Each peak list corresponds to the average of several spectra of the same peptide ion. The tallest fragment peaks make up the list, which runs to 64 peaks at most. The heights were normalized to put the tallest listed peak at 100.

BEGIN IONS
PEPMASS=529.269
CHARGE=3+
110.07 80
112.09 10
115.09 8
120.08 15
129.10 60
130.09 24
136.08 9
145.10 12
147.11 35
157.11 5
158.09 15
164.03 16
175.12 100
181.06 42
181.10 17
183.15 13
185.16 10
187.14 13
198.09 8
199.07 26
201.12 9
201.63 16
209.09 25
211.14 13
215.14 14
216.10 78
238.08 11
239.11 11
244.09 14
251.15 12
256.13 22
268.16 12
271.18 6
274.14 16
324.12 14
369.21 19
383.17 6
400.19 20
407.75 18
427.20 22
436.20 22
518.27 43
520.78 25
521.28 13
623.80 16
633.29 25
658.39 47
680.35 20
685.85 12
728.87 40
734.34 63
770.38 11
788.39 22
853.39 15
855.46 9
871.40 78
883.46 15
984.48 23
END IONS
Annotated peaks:
imm H	110.07
imm R-NH3	112.09
y1-H2O	157.11
y1-NH3	158.09
y1	175.12
internal-TL-CO	187.14
b2-H2O	198.09
b2-NH3	199.07
internal-TL	215.14
b2	216.10
internal-HT	239.11
internal-LH	251.15
internal-TAT-H2O	256.13
internal-TAT	274.14
y7-H2O++	427.20
y7++	436.20
y4	518.27
y5	633.29
y12++	685.85
y6	734.34
y7-H2O	853.39
y7	871.40
y8	984.48
ID: SQTATLLHTDSQQR
Confidence: 0.99
Close rivals: n/a
PTMs: none
Elemental formula: C64H108N22O25
Protein's organism: Escherichia coli
Residues the ladder does not order: S1-Q2, T3-L6, S11-Q13

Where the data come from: The sample material stems from Escherichia coli. Fragmentation type: HCD.